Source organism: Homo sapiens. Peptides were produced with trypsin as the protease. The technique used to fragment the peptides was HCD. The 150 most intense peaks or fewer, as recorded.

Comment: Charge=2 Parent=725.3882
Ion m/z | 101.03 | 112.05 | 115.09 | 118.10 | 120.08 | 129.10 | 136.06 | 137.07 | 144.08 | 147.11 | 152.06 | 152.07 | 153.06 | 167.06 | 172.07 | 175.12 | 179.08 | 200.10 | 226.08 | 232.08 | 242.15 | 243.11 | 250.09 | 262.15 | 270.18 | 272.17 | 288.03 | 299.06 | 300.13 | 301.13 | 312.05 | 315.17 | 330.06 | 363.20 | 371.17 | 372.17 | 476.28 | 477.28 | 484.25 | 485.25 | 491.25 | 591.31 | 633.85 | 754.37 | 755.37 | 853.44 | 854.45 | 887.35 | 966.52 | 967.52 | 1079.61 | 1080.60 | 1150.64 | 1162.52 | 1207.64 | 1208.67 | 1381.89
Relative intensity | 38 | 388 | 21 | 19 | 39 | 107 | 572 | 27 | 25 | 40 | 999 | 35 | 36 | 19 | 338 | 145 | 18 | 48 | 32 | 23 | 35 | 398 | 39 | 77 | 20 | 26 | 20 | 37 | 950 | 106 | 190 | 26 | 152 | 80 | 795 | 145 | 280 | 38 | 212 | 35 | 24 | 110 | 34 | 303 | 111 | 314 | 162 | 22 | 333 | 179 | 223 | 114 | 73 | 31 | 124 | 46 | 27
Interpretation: [Carbamyl]-GAAGALLVYDITSR 0.99
Molecular formula: C63H104N18O21; Calculated mass: 1448.7623 Da; Error: -0.3 ppm; Share of listed intensity explained: 63%; Observed mass: 1448.762 Da
Identified fragments: 101.03 b1+, 144.08 a2+, 172.07 b2+, 175.12 y1+, 200.10 internal AAG, 242.15 internal GAL, 243.11 b3+, 262.15 y2+, 300.13 b4+, 301.13 b4+ M+1, 363.20 y3+, 371.17 b5+, 372.17 b5+ M+1, 476.28 y4+, 477.28 y4+ M+1, 484.25 b6+, 485.25 b6+ M+1, 491.25 internal LVYD, 591.31 y5+, 754.37 y6+, 755.37 y6+ M+1, 853.44 y7+, 854.45 y7+ M+1, 966.52 y8+, 967.52 y8+ M+1, 1079.61 y9+, 1150.64 y10+